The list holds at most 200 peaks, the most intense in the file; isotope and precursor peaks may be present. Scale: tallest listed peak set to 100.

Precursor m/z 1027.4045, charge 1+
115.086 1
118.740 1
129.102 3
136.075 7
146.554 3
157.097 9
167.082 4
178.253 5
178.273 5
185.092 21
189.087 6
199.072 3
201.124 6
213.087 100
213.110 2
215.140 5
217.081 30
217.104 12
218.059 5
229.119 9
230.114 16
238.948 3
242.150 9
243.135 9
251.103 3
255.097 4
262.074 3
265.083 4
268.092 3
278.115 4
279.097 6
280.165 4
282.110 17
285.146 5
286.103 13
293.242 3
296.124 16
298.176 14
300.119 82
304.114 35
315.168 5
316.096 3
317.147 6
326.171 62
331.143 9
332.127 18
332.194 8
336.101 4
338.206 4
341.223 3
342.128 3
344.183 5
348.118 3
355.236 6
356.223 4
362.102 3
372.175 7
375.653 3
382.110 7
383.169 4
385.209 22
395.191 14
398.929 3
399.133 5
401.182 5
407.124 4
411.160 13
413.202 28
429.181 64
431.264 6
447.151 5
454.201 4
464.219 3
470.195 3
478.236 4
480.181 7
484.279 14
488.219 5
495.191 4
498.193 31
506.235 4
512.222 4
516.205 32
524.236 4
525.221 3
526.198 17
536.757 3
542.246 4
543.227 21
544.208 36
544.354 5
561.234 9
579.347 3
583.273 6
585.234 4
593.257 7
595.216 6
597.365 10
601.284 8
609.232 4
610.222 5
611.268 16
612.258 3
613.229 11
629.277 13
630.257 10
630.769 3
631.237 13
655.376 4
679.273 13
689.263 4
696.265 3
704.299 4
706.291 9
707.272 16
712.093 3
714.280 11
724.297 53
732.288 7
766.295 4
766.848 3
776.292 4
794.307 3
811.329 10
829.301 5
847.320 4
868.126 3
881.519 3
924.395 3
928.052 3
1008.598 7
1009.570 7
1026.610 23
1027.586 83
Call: SESPDLCNY
Confidence: firm, 99%
Other possibilities: n/a
Mods: none; Chemical formula: C42H62N10O18S; Calculated monoisotopic mass: 1026.3964 Da; Precursor error: +0.8 ppm; Matched intensity: 39%; From protein: Membrane-spanning 4-domains subfamily A member 3 (MS4A3, Q96HJ5); Location: 157-165; Order not fixed by the main ion series: S1-E2, P4-D5, N8-Y9
Explained peaks: 136.075 (imm(Y)), 189.087 (a2), 217.081 (b2), 278.115 (y2-H2O), 282.110 (internal SPD-H2O), 296.124 (y2), 300.119 (internal SPD), 304.114 (b3), 326.171 (internal PDL), 331.143 (internal LCN), 332.127 (internal DLC), 399.133 (y3), 413.202 (internal SPDL), 429.181 (internal PDLC), 495.191 (y4-NH3), 512.222 (y4), 543.227 (internal PDLCN), 601.284 (a6), 609.232 (y5-H2O), 610.222 (y5-NH3), 611.268 (b6-H2O), 629.277 (b6), 706.291 (y6-H2O), 707.272 (y6-NH3), 714.280 (b7-H2O), 724.297 (y6), 732.288 (b7), 794.307 (y7-NH3), 811.329 (y7), 829.301 (b8-NH3)

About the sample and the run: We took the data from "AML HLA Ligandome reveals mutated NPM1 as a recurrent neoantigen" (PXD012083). The sample derives from Homo sapiens. Experimental condition: clinical group: acute myeloid leukemia; extract: HLA-bound peptides (immunoprecipitation). Enzyme field: none; sample not digested. For these spectra the fragmentation method was HCD.